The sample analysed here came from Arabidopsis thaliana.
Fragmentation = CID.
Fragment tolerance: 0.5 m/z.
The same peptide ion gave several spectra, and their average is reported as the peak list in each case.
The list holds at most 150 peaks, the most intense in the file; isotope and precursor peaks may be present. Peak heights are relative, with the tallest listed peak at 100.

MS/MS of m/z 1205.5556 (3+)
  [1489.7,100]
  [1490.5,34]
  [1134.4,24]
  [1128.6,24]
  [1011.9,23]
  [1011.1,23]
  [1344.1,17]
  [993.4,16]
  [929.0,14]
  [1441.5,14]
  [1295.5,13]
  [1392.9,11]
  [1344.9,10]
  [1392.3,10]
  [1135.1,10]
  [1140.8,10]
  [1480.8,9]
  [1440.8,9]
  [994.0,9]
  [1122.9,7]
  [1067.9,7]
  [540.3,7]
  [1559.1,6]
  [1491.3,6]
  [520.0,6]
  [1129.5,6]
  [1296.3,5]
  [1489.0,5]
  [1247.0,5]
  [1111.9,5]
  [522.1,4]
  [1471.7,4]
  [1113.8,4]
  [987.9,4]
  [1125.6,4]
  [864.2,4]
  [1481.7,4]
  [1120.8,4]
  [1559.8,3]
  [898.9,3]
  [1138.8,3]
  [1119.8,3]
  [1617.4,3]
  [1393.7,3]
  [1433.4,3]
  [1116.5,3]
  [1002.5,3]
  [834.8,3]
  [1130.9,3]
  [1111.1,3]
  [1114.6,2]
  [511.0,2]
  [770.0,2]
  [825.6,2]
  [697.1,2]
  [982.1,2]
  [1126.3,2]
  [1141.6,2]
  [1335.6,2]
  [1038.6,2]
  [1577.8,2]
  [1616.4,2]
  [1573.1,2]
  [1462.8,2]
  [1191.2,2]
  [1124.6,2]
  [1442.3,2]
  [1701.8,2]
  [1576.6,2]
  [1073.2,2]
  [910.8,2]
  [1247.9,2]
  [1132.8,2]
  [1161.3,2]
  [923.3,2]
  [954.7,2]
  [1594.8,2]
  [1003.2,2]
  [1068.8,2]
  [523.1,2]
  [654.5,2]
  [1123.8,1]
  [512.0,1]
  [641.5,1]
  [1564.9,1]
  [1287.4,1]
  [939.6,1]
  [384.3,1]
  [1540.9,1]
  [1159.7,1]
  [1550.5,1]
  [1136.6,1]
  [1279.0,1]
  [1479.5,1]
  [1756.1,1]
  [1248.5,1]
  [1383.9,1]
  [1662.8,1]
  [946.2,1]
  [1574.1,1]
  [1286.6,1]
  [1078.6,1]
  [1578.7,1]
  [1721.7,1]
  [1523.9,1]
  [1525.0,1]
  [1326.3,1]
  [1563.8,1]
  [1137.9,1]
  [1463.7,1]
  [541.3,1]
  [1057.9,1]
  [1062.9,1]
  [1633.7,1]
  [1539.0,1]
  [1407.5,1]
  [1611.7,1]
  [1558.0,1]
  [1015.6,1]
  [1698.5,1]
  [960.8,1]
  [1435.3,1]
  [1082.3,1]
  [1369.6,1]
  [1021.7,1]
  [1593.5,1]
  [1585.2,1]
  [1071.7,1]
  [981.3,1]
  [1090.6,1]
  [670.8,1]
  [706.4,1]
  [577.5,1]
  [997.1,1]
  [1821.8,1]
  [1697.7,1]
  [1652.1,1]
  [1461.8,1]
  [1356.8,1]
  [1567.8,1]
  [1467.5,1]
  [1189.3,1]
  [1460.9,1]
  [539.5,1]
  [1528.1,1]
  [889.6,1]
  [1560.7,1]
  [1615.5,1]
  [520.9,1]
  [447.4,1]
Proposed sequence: [+28.0313]-STS[+79.9663]SS[+79.9663]PPPPPPSSSLPQQEQEQDQQQLPLRR 0.30; alternatively [+28.0313]-S[+79.9663]TSSS[+79.9663]PPPPPPSSSLPQQEQEQDQQQLPLRR 0.25; alternatively [+28.0313]-ST[+79.9663]SSS[+79.9663]PPPPPPSSSLPQQEQEQDQQQLPLRR 0.15; alternatively [+28.0313]-STSS[+79.9663]S[+79.9663]PPPPPPSSSLPQQEQEQDQQQLPLRR 0.10
Protein: Serrate RNA effector molecule (SE, Q9ZVD0) | Residues: 20-50
Marked peaks (first sequence): 1038.6: y8 | 520.0: y8 2+ | 1011.1: y16 2+ | 1067.9: y17 2+ | 1111.1: y18 2+ | 1295.5: y22 2+ | 1392.3: y24 2+ | 1440.8: y25 2+ | 1489.7: y26 2+ | 993.4: y26 3+ | 1393.7: y11-NH3 | 540.3: b5-H3PO4 | 1344.1: y23 2+ or b24-H2O 2+